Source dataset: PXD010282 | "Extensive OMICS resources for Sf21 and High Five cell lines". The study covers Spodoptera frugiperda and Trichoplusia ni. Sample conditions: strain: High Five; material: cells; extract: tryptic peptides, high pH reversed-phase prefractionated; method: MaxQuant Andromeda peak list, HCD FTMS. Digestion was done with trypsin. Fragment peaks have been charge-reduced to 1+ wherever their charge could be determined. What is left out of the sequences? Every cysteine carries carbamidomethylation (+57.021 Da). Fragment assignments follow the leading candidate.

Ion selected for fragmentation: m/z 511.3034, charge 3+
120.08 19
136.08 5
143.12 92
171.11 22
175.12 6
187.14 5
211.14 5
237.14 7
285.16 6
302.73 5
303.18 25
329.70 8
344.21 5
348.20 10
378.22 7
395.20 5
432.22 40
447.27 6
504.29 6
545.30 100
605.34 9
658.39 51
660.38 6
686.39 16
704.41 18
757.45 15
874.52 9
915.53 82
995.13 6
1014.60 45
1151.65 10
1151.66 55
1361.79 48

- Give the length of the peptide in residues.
  14 residues.

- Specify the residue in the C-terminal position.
  Residue: arginine (R).

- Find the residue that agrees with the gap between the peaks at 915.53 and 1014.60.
  The distance between the peaks is 99.07, which fits the residue mass of valine (V), 99.07.

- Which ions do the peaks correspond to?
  {"a(2)": 143.12, "b(2)": 171.11, "y(1)": 175.12, "int LP": 211.14, "int HV": 237.14, "y(2)": 303.18, "y(5)++": 329.70, "int PIH": 348.20, "y(3)": 432.22, "int PIHV": 447.27, "int PIHVG": 504.29, "y(4)": 545.30, "int PIHVGT": 605.34, "y(5)": 658.39, "y(6)": 757.45, "b(9)": 874.52, "y(8)": 915.53, "y(9)": 1014.60, "y(10)": 1151.66, "y(12)": 1361.79}

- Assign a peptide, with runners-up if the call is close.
  1. GLPIHVGTVLLEQR | secure, 99%

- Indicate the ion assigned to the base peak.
  The peak at m/z 545.30 comes from y(4), that is, the last 4 residues (LEQR), charge 1+.